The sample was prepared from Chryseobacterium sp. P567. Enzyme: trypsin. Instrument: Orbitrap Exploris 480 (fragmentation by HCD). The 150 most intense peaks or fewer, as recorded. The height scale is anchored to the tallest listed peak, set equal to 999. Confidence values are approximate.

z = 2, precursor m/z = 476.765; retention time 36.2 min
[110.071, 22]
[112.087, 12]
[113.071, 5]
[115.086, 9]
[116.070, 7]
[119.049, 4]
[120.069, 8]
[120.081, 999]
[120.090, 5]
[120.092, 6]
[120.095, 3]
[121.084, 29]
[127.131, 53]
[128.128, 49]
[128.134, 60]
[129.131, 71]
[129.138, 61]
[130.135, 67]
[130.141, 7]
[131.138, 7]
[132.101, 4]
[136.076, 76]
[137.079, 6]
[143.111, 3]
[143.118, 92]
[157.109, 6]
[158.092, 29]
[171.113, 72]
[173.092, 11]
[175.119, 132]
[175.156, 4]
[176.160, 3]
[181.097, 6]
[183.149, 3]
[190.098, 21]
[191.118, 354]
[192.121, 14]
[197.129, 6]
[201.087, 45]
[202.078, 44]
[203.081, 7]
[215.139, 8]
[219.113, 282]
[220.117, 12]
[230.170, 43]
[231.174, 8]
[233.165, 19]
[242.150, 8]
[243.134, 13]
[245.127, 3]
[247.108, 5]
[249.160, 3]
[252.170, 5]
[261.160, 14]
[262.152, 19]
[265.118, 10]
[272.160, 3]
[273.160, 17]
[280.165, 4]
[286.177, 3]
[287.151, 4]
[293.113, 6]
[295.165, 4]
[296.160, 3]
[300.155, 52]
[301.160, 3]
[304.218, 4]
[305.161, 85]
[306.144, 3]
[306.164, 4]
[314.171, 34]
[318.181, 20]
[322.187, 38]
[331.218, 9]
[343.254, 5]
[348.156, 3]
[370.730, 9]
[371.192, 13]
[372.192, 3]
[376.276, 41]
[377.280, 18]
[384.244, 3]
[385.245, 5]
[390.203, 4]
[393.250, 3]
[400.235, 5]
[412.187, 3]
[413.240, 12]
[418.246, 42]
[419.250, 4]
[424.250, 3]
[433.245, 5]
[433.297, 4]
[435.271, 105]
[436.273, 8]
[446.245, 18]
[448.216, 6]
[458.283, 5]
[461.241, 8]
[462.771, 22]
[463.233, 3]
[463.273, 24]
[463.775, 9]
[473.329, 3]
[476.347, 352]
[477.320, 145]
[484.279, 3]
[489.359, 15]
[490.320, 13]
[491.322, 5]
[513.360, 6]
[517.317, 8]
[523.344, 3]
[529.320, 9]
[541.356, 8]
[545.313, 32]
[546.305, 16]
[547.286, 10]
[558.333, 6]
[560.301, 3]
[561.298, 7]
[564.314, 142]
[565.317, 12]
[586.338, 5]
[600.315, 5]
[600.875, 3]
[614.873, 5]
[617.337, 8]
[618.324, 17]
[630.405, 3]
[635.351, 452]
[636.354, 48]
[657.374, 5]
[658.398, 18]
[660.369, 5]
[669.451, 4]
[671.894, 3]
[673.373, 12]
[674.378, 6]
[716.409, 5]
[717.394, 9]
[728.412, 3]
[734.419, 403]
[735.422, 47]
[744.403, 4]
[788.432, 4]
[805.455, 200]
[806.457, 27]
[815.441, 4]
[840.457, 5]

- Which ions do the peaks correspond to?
  175.119 (y1 +R) | 322.187 (y2 +F) | 435.271 (y3 +L) | 564.314 (y4 +E) | 635.351 (y5 +A) | 734.419 (y6 +V) | 805.455 (y7 +A) | 219.113 (b2 +FA) | 318.181 (b3 +V) | 157.109 (y1-H2O) | 158.092 (y1-NH3) | 305.161 (y2-NH3) | 418.246 (y3-NH3) | 546.305 (y4-H2O) | 547.286 (y4-NH3) | 617.337 (y5-H2O) | 618.324 (y5-NH3) | 716.409 (y6-H2O) | 717.394 (y6-NH3) | 788.432 (y7-NH3) | 191.118 (a2) | 143.118 (int. AV-CO) | 171.113 (int. AV) | 173.092 (int. AE-CO) | 201.087 (int. AE) | 215.139 (int. EL-CO) | 233.165 (int. LF-CO) | 242.150 (int. AVA) | 243.134 (int. EL) | 261.160 (int. LF) | 296.160 (int. AEL-H2O) | 300.155 (int. VAE) | 314.171 (int. AEL) | 371.192 (int. AVAE) | 372.192 (int. ELF-H2O) | 390.203 (int. ELF) | 413.240 (int. VAEL) | 461.241 (int. AELF) | 112.087 (imm. R-NH3) | 120.081 (imm. F) | 127.131 (reporter ion) | 128.128 (reporter ion) | 128.134 (reporter ion) | 129.131 (reporter ion) | 129.138 (reporter ion) | 130.135 (reporter ion) | 130.141 (reporter ion) | 131.138 (reporter ion) | 192.121 (a2 M+1) | 220.117 (b2 M+1) | 301.160 (int. VAE M+1) | 306.164 (y2-NH3 M+1) | 419.250 (y3-NH3 M+1) | 436.273 (y3 M+1) | 565.317 (y4 M+1) | 636.354 (y5 M+1) | 735.422 (y6 M+1) | 806.457 (y7 M+1)

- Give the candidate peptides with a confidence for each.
  FAVAELFR, confident